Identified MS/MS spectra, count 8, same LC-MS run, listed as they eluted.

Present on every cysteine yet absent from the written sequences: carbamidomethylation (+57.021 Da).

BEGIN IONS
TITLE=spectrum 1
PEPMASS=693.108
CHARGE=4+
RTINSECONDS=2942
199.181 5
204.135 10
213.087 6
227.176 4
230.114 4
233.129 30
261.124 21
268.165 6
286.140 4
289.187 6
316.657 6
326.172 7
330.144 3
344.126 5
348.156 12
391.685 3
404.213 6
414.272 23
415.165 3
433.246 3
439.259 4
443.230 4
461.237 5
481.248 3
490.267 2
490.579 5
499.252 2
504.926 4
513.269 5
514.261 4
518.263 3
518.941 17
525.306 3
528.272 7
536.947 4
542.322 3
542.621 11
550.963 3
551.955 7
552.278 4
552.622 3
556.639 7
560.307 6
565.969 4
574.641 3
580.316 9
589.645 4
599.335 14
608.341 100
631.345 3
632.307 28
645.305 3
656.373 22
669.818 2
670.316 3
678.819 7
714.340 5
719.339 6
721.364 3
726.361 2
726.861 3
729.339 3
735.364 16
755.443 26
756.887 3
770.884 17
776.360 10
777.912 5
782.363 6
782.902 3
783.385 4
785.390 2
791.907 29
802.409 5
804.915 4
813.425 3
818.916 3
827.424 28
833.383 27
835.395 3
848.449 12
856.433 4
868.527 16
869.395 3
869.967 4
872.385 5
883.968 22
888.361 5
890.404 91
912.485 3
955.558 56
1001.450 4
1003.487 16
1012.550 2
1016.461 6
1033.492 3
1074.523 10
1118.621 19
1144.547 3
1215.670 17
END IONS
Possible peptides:
1. KGAEQMHSFKPDIIIALGGGSPMDAAK (confident, 99%)
Modified residues: none
Theoretical neutral mass: 2768.3990 Da
Cleavages seen: 18 of 26
Protein's organism: Photorhabdus laumondii
Peak annotations:
ion	m/z
y(3)+	289.187
y(4)+	404.213
y(6)+	632.307
y(6)++	316.657
y(7)+	719.339
y(8)+	776.360
y(9)+	833.383
y(10)+	890.404
y(11)+	1003.487
y(12)+	1074.523
y(17)++	813.425
b(5)+	514.261
b(6)+	645.305
b(7)+	782.363
b(7)++	391.685
b(8)+	869.395
b(9)+	1016.461
b(10)+	1144.547
b(12)++	678.819
b(13)++	735.364
b(13)+++	490.579
b(14)++	791.907
b(14)+++	528.272
b(15)++	848.449
b(15)+++	565.969
b(16)++	883.968
b(16)+++	589.645
y(10)-H2O+	872.385
y(17)-NH3++	804.915
b(12)-H2O++	669.818
b(13)-H2O++	726.361
b(14)-H2O++	782.902
PDI internal	326.172
PMD internal	344.126
PMDA internal	415.165
PDII internal	439.259
b(12)-H2O++ isotope	670.316
b(13)-H2O++ isotope	726.861
Another precursor seems to contribute: GLPYSLVNQPLGK, 2+, precursor 693.39. Ions: y(2)+ 204.135, b(3)+ 268.165, y(4)+ 414.272, b(5)+ 518.263, y(5)+ 542.322, b(6)+ 631.345, y(6)+ 656.373, y(7)+ 755.443, y(8)+ 868.527, y(9)+ 955.558, y(10)+ 1118.621, y(11)+ 1215.670

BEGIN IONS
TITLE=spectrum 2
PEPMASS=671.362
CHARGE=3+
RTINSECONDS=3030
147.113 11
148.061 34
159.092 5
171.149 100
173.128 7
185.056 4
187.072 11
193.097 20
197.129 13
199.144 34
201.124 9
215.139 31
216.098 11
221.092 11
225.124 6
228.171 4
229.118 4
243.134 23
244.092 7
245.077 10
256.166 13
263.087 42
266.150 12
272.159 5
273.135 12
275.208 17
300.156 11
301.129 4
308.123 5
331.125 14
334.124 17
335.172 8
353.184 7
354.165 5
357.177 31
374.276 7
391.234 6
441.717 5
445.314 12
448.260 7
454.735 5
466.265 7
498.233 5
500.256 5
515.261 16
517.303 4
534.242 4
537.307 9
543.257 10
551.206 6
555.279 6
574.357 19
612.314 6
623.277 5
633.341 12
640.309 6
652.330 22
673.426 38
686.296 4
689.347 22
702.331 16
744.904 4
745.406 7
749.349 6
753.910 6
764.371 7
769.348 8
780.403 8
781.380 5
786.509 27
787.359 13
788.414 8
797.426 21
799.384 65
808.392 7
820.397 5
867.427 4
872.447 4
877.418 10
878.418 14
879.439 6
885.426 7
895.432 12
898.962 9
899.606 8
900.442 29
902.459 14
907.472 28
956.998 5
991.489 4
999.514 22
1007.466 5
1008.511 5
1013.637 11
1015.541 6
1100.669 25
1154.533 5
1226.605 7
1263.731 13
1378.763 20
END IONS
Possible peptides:
1. VVGYSQDYSNLIVEAVKK (confident, 99%)
Modified residues: none
Theoretical neutral mass: 2011.0626 Da
Cleavages seen: 16 of 17
Protein's organism: Photorhabdus laumondii
Peak annotations:
ion	m/z
y(1)+	147.113
y(2)+	275.208
y(3)+	374.276
y(4)+	445.314
y(5)+	574.357
y(6)+	673.426
y(7)+	786.509
y(9)+	1013.637
y(10)+	1100.669
y(11)+	1263.731
y(12)+	1378.763
y(13)++	753.910
y(14)++	797.426
y(16)++	907.472
y(17)++	956.998
b(2)+	199.144
b(3)+	256.166
b(7)+	749.349
y(13)-H2O++	744.904
y(13)-NH3++	745.406
y(16)-NH3++	898.962
a(2)+	171.149
a(3)+	228.171
VEA internal	300.156
GYS internal	308.123
SQD internal	331.125
Another precursor seems to contribute: DRVEDATLVLNVGDAVEAK, 3+, precursor 672.02. Ions: y(5)+ 517.303, y(7)+ 689.347, b(7)+ 787.359, y(8)+ 788.414, b(8)+ 900.442, y(9)+ 902.459, b(9)+ 999.514, y(10)+ 1015.541

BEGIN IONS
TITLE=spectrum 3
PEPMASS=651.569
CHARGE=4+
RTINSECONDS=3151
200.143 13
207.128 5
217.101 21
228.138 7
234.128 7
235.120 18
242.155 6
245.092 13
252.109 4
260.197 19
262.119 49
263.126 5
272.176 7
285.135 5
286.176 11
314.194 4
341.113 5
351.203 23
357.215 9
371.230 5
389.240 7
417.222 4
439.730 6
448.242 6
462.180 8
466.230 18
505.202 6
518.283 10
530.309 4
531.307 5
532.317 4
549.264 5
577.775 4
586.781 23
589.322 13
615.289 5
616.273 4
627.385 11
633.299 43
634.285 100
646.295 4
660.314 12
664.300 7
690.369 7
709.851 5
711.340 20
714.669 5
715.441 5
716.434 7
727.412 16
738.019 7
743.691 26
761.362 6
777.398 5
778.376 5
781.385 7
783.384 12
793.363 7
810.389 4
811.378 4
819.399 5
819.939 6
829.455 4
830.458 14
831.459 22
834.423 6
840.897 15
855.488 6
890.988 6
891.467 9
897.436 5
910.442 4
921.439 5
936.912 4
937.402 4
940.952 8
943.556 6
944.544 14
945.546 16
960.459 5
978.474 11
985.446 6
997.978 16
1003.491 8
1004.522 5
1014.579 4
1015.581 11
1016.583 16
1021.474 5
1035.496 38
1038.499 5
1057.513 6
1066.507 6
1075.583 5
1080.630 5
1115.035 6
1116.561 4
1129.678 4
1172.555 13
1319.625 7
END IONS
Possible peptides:
1. FNLPHNSLDFVFHGGSGSTAEEIK (confident, 99%)
Modified residues: none
Theoretical neutral mass: 2602.2452 Da
Cleavages seen: 21 of 23
Protein's organism: Photorhabdus laumondii
Peak annotations:
ion	m/z
y(2)+	260.197
y(3)+	389.240
y(4)+	518.283
y(5)+	589.322
y(6)+	690.369
y(7)+	777.398
y(8)+	834.423
y(10)+	978.474
y(11)+	1035.496
y(12)+	1172.555
y(12)++	586.781
y(13)+	1319.625
y(13)++	660.314
y(14)++	709.851
y(15)++	783.384
y(16)++	840.897
y(17)++	897.436
y(18)++	940.952
y(19)++	997.978
y(20)++	1066.507
y(20)+++	711.340
y(21)++	1115.035
y(21)+++	743.691
y(22)+++	781.385
y(23)+++	819.399
b(2)+	262.119
b(7)+	810.389
b(9)+	1038.499
y(3)-H2O+	371.230
y(10)-H2O+	960.459
y(12)-H2O++	577.775
b(2)-NH3+	245.092
b(7)-NH3+	793.363
b(9)-NH3+	1021.474
NL-CO internal	200.143
PH-CO internal	207.128
NL internal	228.138
PH internal	235.120
HN internal	252.109
FH internal	285.135
PHNSLD internal	664.300
b(2)+ isotope	263.126

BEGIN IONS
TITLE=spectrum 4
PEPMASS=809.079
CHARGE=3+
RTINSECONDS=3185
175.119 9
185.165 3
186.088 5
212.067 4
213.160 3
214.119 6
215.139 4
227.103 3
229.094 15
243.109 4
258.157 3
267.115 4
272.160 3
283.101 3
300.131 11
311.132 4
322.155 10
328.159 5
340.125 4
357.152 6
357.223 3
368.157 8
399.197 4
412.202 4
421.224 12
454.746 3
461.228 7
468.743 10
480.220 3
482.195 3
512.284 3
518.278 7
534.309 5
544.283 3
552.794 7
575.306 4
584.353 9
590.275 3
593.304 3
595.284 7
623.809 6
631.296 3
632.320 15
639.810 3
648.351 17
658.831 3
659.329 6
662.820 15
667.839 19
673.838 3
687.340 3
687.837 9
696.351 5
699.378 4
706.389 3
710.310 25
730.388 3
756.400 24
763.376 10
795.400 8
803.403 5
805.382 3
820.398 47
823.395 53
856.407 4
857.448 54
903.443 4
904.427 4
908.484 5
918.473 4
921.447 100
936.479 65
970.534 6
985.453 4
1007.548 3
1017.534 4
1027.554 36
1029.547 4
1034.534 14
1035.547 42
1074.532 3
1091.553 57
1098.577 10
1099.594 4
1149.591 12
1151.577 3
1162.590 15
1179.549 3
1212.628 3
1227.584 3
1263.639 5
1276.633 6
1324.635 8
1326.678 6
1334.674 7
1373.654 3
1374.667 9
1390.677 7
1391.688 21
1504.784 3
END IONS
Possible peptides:
1. TEHGGLDILVNNAGITGDNLVM[Oxidation]R (confident, 99%)
Modified residues: oxidation on M22
Theoretical neutral mass: 2424.2067 Da
Cleavages seen: 19 of 22
Protein's organism: Photorhabdus laumondii
Peak annotations:
ion	m/z
y(1)+	175.119
y(2)+	322.155
y(3)+	421.224
y(4)+	534.309
y(5)+	648.351
y(6)+	763.376
y(7)+	820.398
y(8)+	921.447
y(8)++	461.228
y(9)+	1034.534
y(10)+	1091.553
y(11)+	1162.590
y(12)+	1276.633
y(13)+	1390.677
y(20)++	1029.547
b(3)+	368.157
b(5)+	482.195
b(6)+	595.284
b(7)+	710.310
b(8)+	823.395
b(8)++	412.202
b(9)+	936.479
b(9)++	468.743
b(10)+	1035.547
b(10)++	518.278
b(11)+	1149.591
b(12)+	1263.639
b(12)++	632.320
b(13)+	1334.674
b(13)++	667.839
b(14)+	1391.688
b(14)++	696.351
b(15)+	1504.784
y(2)-CH4SO+	258.157
y(3)-CH4SO+	357.223
y(5)-CH4SO+	584.353
y(6)-CH4SO+	699.378
y(7)-CH4SO+	756.400
y(8)-CH4SO+	857.448
y(8)-H2O+	903.443
y(8)-NH3+	904.427
y(9)-CH4SO+	970.534
y(10)-CH4SO+	1027.554
y(10)-NH3+	1074.532
y(11)-CH4SO+	1098.577
y(12)-CH4SO+	1212.628
y(13)-CH4SO+	1326.678
b(8)-H2O+	805.382
b(9)-H2O+	918.473
b(10)-H2O+	1017.534
b(12)-NH3++	623.809
b(13)-H2O++	658.831
b(13)-NH3++	659.329
b(14)-NH3+	1374.667
b(14)-H2O++	687.340
b(14)-NH3++	687.837
a(8)+	795.400
a(9)+	908.484
a(10)+	1007.548
LV-CO internal	185.165
NA internal	186.088
LV internal	213.160
VN internal	214.119
IT internal	215.139
NN internal	229.094
NAG internal	243.109
GIT internal	272.160
NNA internal	300.131
VNN internal	328.159
NNAG internal	357.152
VNNA internal	399.197
y(11)-CH4SO+ isotope	1099.594

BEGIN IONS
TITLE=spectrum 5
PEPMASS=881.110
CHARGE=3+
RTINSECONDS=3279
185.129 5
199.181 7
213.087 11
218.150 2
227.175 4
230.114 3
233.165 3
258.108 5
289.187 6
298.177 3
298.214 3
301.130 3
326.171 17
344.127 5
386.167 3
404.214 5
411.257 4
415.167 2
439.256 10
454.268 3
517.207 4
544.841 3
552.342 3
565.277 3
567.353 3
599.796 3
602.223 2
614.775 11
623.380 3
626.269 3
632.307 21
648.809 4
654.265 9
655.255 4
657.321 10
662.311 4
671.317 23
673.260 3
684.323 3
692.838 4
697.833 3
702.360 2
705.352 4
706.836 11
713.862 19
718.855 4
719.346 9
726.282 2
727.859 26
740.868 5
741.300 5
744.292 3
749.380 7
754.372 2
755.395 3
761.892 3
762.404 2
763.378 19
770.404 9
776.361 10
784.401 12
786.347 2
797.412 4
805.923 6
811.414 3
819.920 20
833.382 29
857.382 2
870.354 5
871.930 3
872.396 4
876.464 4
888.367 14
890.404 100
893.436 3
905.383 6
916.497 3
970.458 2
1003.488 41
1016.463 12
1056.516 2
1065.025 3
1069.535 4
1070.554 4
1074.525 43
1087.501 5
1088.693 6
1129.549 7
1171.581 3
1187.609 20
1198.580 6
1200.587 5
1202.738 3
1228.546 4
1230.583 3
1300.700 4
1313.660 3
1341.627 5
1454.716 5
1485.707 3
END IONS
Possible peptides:
1. GAEQMHSFKPDIIIALGGGSPMDAAK (confident, 99%)
Modified residues: none
Theoretical neutral mass: 2640.3040 Da
Cleavages seen: 20 of 25
Protein's organism: Photorhabdus laumondii
Peak annotations:
ion	m/z
y(2)+	218.150
y(3)+	289.187
y(4)+	404.214
y(6)+	632.307
y(7)+	719.346
y(8)+	776.361
y(9)+	833.382
y(10)+	890.404
y(11)+	1003.488
y(12)+	1074.525
y(13)+	1187.609
y(14)+	1300.700
b(3)+	258.108
b(4)+	386.167
b(5)+	517.207
b(6)+	654.265
b(7)+	741.300
b(8)+	888.367
b(9)+	1016.463
b(11)+	1228.546
b(11)++	614.775
b(12)+	1341.627
b(12)++	671.317
b(13)+	1454.716
b(13)++	727.859
b(14)++	784.401
b(15)++	819.920
b(16)++	876.464
y(10)-H2O+	872.396
y(12)-H2O+	1056.516
b(8)-H2O+	870.354
b(12)-H2O++	662.311
b(13)-H2O++	718.855
b(15)-NH3++	811.414
a(3)+	230.114
a(6)+	626.269
IA internal	185.129
II-CO internal	199.181
PD internal	213.087
II internal	227.175
IIA internal	298.214
PDI internal	326.171
PMD internal	344.127
PMDA internal	415.167
PDII internal	439.256
KPDI internal	454.268
PDIII internal	552.342
PDIIIA internal	623.380

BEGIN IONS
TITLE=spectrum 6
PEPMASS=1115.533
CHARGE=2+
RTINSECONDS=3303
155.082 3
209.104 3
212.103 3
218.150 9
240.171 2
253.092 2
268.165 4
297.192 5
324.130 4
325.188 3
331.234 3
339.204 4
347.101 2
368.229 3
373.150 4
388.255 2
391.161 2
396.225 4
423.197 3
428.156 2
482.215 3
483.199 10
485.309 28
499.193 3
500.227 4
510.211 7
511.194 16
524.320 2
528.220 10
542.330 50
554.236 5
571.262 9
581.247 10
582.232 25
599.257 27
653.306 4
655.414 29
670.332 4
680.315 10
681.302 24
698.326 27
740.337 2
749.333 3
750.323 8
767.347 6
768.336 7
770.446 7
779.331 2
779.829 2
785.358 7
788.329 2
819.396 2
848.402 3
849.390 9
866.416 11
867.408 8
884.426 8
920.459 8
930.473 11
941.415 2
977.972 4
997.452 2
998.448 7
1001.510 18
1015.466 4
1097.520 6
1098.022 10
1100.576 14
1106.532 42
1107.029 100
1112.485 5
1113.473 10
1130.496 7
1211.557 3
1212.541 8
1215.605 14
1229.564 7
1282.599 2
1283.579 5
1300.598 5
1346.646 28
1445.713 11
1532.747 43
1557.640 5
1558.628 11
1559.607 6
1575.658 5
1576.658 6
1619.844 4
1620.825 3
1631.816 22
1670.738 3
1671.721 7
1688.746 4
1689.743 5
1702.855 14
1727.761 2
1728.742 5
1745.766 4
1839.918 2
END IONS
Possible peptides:
1. QFDHAVSVMDVACDIGPGLAK (confident, 99%)
Modified residues: only the fixed ones
Theoretical neutral mass: 2229.0558 Da
Cleavages seen: 18 of 20
Protein's organism: Photorhabdus laumondii
Peak annotations:
ion	m/z
y(2)+	218.150
y(3)+	331.234
y(4)+	388.255
y(5)+	485.309
y(6)+	542.330
y(7)+	655.414
y(8)+	770.446
y(9)+	930.473
y(10)+	1001.510
y(11)+	1100.576
y(12)+	1215.605
y(13)+	1346.646
y(14)+	1445.713
y(15)+	1532.747
y(16)+	1631.816
y(17)+	1702.855
y(18)+	1839.918
y(18)++	920.459
y(19)++	977.972
b(3)+	391.161
b(4)+	528.220
b(5)+	599.257
b(6)+	698.326
b(7)+	785.358
b(8)+	884.426
b(9)+	1015.466
b(10)+	1130.496
b(11)+	1229.564
b(12)+	1300.598
b(14)+	1575.658
b(14)++	788.329
b(15)+	1688.746
b(16)+	1745.766
b(3)-H2O+	373.150
b(4)-H2O+	510.211
b(4)-NH3+	511.194
b(5)-H2O+	581.247
b(5)-NH3+	582.232
b(6)-H2O+	680.315
b(6)-NH3+	681.302
b(7)-H2O+	767.347
b(7)-NH3+	768.336
b(8)-H2O+	866.416
b(8)-NH3+	867.408
b(9)-H2O+	997.452
b(9)-NH3+	998.448
b(10)-H2O+	1112.485
b(10)-NH3+	1113.473
b(11)-H2O+	1211.557
b(11)-NH3+	1212.541
b(12)-H2O+	1282.599
b(12)-NH3+	1283.579
b(14)-H2O+	1557.640
b(14)-NH3+	1558.628
b(14)-H2O++	779.331
b(15)-H2O+	1670.738
b(15)-NH3+	1671.721
b(16)-H2O+	1727.761
b(16)-NH3+	1728.742
b(18)-H2O++	941.415
a(4)+	500.227
a(5)+	571.262
a(6)+	670.332
precursor-H2O++	1106.532
precursor-NH3++	1107.029
GP internal	155.082
HA internal	209.104
GPG internal	212.103
DH internal	253.092
IGP internal	268.165
DHA internal	324.130
IGPG internal	325.188
PGLA internal	339.204
ACD internal	347.101
DHAV internal	423.197
b(14)-H2O++ isotope	779.829
b(14)-NH3+ isotope	1559.607
b(14)+ isotope	1576.658
b(15)+ isotope	1689.743

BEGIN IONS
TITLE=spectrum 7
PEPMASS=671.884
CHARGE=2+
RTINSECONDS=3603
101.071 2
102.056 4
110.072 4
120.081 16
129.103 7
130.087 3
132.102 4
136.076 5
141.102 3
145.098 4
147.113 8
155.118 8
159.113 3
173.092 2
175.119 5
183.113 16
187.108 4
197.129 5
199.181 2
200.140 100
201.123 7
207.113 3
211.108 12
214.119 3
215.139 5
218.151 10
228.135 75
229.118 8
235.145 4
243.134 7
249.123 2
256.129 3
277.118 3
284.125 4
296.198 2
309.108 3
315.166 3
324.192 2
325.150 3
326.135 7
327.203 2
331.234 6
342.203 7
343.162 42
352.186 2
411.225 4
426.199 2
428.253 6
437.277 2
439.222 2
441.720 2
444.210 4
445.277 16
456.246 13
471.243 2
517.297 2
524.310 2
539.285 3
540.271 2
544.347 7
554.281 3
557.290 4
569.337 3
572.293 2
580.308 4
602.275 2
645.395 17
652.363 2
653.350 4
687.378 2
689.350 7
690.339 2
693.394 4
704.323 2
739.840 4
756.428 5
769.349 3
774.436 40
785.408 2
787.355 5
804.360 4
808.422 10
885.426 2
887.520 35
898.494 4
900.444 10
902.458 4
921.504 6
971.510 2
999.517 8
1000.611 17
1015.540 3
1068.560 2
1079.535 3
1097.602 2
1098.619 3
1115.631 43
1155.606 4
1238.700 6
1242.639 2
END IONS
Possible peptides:
1. NLDLLETVNLAK (confident, 99%)
Modified residues: none
Theoretical neutral mass: 1341.7504 Da
Cleavages seen: 10 of 11
Protein's organism: Photorhabdus laumondii
Peak annotations:
ion	m/z
y(1)+	147.113
y(2)+	218.151
y(3)+	331.234
y(4)+	445.277
y(5)+	544.347
y(6)+	645.395
y(7)+	774.436
y(8)+	887.520
y(9)+	1000.611
y(10)+	1115.631
b(2)+	228.135
b(3)+	343.162
b(4)+	456.246
b(8)+	898.494
y(1)-H2O+	129.103
y(1)-NH3+	130.087
y(2)-NH3+	201.123
y(4)-NH3+	428.253
y(7)-H2O+	756.428
b(2)-NH3+	211.108
b(3)-H2O+	325.150
b(3)-NH3+	326.135
b(4)-NH3+	439.222
a(2)+	200.140
a(3)+	315.166
VN internal	214.119
LE-CO internal	215.139
LD internal	229.118
LE internal	243.134
VNL internal	327.203
LDL internal	342.203
ETVN internal	444.210
DLLE internal	471.243
E immonium	102.056

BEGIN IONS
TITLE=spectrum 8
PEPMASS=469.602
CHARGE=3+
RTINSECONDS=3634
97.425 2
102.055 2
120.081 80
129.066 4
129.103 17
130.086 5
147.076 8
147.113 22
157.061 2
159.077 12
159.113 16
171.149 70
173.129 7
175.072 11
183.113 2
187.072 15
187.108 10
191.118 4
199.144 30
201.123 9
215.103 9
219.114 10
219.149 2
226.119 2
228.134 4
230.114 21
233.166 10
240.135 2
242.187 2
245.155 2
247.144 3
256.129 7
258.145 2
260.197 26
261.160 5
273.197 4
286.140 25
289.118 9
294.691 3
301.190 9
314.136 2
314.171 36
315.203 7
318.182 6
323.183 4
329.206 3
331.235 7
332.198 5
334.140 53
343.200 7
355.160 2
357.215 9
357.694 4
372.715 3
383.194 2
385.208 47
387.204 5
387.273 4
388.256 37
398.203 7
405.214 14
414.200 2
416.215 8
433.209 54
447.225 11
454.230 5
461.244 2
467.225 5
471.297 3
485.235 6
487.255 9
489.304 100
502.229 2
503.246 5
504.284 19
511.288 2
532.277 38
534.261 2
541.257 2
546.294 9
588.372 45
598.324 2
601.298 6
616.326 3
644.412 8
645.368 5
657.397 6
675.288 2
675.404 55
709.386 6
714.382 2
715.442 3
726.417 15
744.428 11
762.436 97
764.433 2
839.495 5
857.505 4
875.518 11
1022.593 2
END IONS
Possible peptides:
1. VVDAFISSVTGALK (confident, 99%)
Modified residues: none
Theoretical neutral mass: 1405.7817 Da
Cleavages seen: 12 of 13
Protein's organism: Photorhabdus laumondii
Peak annotations:
ion	m/z
y(1)+	147.113
y(2)+	260.197
y(3)+	331.235
y(4)+	388.256
y(5)+	489.304
y(5)++	245.155
y(6)+	588.372
y(6)++	294.691
y(7)+	675.404
y(8)+	762.436
y(9)+	875.518
y(10)+	1022.593
b(2)+	199.144
b(3)+	314.171
b(4)+	385.208
b(5)+	532.277
b(6)+	645.368
y(1)-H2O+	129.103
y(1)-NH3+	130.086
y(2)-H2O+	242.187
y(5)-H2O+	471.297
y(7)-H2O+	657.397
y(8)-H2O+	744.428
y(8)-H2O++	372.715
y(9)-H2O+	857.505
b(7)-H2O+	714.382
a(2)+	171.149
a(4)+	357.215
a(5)+	504.284
GA internal	129.066
SS-CO internal	147.076
SS-H2O internal	157.061
TG internal	159.077
SV-CO internal	159.113
IS-CO internal	173.129
SS internal	175.072
IS-H2O internal	183.113
DA internal	187.072
SV internal	187.108
AF-CO internal	191.118
IS internal	201.123
VD internal	215.103
AF internal	219.114
TGA internal	230.114
FI-CO internal	233.166
VTG-H2O internal	240.135
VTG internal	258.145
FI internal	261.160
VDA internal	286.140
AFI internal	332.198
DAF internal	334.140
TGAL internal	343.200
VDAF internal	433.209
DAFI internal	447.225
F immonium	120.081

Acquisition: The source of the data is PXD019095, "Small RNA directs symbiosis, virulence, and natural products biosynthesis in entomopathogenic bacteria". Sampled organism(s): Photorhabdus laumondii. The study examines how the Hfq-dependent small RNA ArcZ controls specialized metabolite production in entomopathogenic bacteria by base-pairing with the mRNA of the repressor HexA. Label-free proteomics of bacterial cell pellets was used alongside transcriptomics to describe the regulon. The digesting enzyme was trypsin. Spectrometer: Q Exactive.